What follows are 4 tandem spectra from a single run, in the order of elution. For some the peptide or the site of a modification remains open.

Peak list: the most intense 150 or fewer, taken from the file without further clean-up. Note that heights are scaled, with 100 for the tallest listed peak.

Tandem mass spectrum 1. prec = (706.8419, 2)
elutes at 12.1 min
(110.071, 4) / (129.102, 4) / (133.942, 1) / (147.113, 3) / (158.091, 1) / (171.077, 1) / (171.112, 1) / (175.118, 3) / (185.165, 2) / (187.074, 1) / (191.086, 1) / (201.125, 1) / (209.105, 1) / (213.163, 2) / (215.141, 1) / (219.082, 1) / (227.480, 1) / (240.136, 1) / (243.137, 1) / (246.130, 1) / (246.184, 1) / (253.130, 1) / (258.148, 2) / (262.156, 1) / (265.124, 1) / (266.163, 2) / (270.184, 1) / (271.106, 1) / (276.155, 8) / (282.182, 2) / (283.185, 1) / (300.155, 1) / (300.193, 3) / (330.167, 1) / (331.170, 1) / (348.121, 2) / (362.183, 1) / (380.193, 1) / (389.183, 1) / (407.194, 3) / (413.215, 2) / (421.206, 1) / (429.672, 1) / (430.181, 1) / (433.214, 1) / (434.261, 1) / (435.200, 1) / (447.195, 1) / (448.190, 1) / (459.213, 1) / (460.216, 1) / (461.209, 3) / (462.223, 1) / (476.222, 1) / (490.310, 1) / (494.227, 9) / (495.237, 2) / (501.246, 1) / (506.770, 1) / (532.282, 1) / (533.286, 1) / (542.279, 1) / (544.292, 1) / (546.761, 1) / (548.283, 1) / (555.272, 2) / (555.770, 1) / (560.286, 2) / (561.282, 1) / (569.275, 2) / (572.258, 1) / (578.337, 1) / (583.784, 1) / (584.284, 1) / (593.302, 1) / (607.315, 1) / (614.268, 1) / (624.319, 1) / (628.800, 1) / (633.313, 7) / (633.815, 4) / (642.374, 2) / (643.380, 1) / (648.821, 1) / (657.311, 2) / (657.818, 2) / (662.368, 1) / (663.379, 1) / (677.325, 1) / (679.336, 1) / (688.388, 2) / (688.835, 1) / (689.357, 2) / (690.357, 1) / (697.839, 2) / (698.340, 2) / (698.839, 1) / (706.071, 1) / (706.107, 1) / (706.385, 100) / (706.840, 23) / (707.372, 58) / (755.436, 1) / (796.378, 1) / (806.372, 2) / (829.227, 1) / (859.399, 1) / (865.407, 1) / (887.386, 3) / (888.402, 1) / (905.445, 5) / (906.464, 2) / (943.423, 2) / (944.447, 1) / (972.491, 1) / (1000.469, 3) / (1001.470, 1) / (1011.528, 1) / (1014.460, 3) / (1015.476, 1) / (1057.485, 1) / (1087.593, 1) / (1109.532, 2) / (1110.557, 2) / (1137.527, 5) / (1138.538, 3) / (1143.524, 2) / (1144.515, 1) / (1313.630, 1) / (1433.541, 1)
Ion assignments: -
Peptide: no peptide assigned

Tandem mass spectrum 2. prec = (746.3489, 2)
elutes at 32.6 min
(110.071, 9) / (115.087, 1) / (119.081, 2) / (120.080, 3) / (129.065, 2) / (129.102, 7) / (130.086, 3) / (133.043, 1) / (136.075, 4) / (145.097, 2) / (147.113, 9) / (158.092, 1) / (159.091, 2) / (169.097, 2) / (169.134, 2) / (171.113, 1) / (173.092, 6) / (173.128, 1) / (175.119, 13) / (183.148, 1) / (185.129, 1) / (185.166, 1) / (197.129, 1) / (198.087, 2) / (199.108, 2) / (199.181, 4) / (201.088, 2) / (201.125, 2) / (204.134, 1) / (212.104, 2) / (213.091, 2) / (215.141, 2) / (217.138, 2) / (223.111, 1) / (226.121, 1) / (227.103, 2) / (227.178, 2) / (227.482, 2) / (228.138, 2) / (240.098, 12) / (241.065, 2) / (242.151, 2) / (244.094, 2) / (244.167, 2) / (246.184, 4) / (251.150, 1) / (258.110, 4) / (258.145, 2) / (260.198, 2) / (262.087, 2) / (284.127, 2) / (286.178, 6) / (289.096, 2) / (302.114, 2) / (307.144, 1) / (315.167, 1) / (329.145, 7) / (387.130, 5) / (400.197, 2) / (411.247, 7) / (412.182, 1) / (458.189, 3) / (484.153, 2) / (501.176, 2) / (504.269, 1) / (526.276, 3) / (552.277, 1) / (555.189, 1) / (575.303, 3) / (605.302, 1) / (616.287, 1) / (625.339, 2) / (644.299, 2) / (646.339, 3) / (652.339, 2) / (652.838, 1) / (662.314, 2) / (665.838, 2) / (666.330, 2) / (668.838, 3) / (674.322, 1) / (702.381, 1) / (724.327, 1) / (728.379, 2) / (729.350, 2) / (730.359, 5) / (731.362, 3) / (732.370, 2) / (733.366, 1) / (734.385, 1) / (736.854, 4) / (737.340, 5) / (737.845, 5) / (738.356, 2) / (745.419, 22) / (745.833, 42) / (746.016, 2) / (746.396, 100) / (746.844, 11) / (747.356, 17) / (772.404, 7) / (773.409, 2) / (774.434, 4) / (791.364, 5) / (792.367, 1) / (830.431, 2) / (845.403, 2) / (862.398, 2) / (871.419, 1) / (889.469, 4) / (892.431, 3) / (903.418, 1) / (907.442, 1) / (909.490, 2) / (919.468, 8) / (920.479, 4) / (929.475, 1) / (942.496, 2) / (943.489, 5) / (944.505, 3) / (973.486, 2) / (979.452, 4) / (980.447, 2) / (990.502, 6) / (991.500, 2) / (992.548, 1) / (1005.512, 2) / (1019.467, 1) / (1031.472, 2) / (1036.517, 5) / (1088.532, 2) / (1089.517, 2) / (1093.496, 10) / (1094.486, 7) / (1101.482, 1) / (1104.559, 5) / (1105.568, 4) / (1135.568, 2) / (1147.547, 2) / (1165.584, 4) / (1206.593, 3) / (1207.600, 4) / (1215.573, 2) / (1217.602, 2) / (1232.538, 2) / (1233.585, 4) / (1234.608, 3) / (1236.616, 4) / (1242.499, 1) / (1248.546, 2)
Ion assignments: 175.119 is y1; 110.071 is imm H; 919.468 is y7; 772.404 is y6; 411.247 is y3; 990.502 is y8; 737.845 is p-NH3^2+ isotope; 387.130 is b3; 1104.559 is y9; 737.340 is p-NH3^2+; 920.479 is y7 isotope; 1233.585 is y10; 1105.568 is y9 isotope; 736.854 is p-H2O^2+; 120.080 is imm F; 526.276 is y4; 625.339 is y5; 991.500 is y8 isotope; 773.409 is y6 isotope; 501.176 is b4; 484.153 is b4-NH3; 665.838 is y11^2+; 973.486 is y8-NH3; 1215.573 is y10-H2O; 133.043 is a1; 555.189 is b5-NH3; 412.182 is int PENA; 158.092 is y1-NH3
Peptide: C(cam)PENAFFVDHVR as its M+1 isotope (prob. 99%)
Share of listed intensity explained: 19%
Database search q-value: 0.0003

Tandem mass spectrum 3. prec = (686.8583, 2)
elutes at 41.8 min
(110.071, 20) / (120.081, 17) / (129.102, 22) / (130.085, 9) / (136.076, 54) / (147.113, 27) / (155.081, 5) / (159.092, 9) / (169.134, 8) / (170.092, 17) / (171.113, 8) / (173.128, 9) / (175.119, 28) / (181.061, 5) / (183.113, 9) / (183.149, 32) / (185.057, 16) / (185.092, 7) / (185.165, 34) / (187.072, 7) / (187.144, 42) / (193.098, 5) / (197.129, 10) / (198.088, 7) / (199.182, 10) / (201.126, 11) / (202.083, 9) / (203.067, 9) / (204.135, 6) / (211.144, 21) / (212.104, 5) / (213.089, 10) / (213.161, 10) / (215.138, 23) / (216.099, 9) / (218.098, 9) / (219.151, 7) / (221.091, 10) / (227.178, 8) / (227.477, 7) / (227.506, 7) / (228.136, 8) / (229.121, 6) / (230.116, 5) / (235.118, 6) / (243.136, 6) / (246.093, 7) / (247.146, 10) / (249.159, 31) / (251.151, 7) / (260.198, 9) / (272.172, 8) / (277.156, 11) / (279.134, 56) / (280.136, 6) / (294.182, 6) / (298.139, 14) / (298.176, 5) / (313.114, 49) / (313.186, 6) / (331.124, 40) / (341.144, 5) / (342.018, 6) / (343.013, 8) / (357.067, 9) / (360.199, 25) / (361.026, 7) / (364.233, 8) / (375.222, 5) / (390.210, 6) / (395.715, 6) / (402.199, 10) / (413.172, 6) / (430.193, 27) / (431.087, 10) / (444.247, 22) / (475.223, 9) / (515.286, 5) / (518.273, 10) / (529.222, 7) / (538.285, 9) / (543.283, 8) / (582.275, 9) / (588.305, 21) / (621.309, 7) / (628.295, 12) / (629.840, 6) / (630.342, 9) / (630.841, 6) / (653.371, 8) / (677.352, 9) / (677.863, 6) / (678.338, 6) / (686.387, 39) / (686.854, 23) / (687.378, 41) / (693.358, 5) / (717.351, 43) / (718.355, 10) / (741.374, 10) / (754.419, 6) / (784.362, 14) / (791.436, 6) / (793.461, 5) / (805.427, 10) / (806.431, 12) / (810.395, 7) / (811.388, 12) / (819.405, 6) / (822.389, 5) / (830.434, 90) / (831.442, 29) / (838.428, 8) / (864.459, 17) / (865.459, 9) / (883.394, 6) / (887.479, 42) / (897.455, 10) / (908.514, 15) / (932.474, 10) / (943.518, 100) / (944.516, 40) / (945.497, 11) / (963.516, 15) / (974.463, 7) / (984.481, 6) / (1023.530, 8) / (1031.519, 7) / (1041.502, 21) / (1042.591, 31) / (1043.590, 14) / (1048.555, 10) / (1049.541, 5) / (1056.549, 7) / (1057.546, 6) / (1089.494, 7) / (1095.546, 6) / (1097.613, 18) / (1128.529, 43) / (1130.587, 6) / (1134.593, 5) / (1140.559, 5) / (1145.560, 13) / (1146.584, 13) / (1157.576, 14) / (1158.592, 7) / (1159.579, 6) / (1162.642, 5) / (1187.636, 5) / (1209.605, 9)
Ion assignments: 943.518 is y8; 830.434 is y7; 313.114 is b3-H2O; 717.351 is y6; 944.516 is y8 isotope; 331.124 is b3; 1042.591 is y9; 831.442 is y7 isotope; 175.119 is y1; 430.193 is b4; 360.199 is y3; 686.854 is p^2+; 588.305 is y5; 185.057 is b2-H2O; 1043.590 is y9 isotope; 402.199 is a4; 718.355 is y6 isotope; 475.223 is y4; 203.067 is b2; 543.283 is b5; 413.172 is b4-NH3; 678.338 is p-NH3^2+; 515.286 is a5
Peptide: N(deam)SQVILEIDNAR (prob. 98%)
Precursor error: +1.9 ppm
Share of listed intensity explained: 30%
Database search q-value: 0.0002

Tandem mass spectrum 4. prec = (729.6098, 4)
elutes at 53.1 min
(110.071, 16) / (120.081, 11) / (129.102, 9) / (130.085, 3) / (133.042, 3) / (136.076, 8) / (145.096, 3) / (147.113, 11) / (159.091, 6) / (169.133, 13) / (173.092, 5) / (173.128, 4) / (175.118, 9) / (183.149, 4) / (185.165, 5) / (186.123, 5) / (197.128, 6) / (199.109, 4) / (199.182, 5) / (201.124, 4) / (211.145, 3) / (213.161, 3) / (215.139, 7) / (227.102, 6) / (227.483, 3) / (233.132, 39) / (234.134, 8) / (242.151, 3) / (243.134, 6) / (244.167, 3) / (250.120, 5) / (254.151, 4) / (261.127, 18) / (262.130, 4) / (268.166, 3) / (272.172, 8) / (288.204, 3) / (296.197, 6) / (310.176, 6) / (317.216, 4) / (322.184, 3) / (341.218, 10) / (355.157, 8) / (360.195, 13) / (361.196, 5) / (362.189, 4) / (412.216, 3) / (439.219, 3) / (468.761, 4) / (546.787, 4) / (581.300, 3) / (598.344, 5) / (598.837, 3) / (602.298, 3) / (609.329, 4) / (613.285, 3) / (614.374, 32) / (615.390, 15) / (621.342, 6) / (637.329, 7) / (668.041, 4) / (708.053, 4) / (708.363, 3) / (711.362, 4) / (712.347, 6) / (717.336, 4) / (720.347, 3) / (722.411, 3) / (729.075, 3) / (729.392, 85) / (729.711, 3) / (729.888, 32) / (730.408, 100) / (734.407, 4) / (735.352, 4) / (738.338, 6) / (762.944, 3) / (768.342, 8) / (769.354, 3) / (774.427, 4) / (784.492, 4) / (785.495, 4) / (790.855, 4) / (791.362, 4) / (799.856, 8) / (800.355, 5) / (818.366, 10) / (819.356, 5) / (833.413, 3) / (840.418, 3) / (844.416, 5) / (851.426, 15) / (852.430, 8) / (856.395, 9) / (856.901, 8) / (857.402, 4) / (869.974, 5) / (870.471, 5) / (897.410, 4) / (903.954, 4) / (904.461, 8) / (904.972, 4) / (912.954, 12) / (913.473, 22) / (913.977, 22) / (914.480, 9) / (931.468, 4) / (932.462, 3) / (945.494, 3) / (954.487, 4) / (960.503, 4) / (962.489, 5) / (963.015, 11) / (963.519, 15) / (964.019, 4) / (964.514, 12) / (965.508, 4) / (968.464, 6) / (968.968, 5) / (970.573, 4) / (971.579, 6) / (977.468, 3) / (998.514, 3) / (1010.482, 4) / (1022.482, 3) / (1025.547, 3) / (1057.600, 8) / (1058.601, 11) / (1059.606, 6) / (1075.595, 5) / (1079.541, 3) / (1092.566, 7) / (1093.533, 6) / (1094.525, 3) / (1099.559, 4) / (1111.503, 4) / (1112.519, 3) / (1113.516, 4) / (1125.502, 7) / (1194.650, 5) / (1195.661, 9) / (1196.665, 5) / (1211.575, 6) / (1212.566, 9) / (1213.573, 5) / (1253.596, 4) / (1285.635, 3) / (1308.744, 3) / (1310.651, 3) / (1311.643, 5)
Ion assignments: 110.071 is imm H; 147.113 is y1; 120.081 is imm F; 341.218 is y3; 818.366 is y7; 129.102 is y1-H2O; 1111.503 is b10; 717.336 is y6; 734.407 is b7; 1010.482 is y18^2+; 931.468 is y8; 130.085 is y1-NH3; 133.042 is imm C(cam); 322.184 is b3; 602.298 is y5; 244.167 is y2
Peptide: AIHIALDC(cam)C(cam)GLTGVPEQFLTDTC(cam)PPK as its M+2 isotope (prob. 75%)

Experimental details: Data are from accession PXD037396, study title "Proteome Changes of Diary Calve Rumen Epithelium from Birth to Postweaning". The analysed material came from Bos taurus. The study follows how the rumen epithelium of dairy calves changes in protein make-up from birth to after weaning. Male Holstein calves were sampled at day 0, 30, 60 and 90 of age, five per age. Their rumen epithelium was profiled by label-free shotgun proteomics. Sample details: strain: Holstein; material: rumen epithelium. Peptides were produced with trypsin as the protease. Data were collected with HCD fragmentation on Q Exactive HF.